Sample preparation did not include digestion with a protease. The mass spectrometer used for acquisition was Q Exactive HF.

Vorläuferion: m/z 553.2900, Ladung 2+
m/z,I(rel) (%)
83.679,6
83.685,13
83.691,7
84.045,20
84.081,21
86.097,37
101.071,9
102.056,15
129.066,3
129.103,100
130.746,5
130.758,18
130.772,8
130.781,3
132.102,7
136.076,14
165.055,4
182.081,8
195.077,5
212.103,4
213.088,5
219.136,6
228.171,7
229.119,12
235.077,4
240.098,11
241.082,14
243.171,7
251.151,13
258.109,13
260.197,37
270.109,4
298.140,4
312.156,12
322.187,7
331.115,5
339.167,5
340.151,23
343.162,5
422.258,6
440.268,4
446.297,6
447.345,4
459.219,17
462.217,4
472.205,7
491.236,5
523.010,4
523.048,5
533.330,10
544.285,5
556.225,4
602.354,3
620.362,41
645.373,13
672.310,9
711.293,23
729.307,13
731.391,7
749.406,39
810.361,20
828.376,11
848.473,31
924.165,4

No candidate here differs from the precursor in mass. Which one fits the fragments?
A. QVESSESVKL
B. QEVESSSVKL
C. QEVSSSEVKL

Choice B (QEVESSSVKL). Matched fragment ions of the b and y series: 4 for A, 8 for B and 5 for C.

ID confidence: 99%
Peaks accounted for: 132.10 [y1+] | 260.20 [y2+] | 446.30 [y4+] | 533.33 [y5+] | 620.36 [y6+] | 749.41 [y7+] | 848.47 [y8+] | 258.11 [b2+] | 243.17 [y2-NH3+] | 602.35 [y6-H2O+] | 731.39 [y7-H2O+] | 240.10 [b2-H2O+] | 241.08 [b2-NH3+] | 339.17 [b3-H2O+] | 340.15 [b3-NH3+] | 556.23 [b5-NH3+] | 729.31 [b7-H2O+] | 828.38 [b8-H2O+] | 101.07 [a1+] | 544.29 [prec-H2O++] | 228.17 [internal VK] | 229.12 [internal EV] | 84.05 [immonium E-H2O] | 84.08 [immonium K-NH3] | 86.10 [immonium L/I] | 102.06 [immonium E]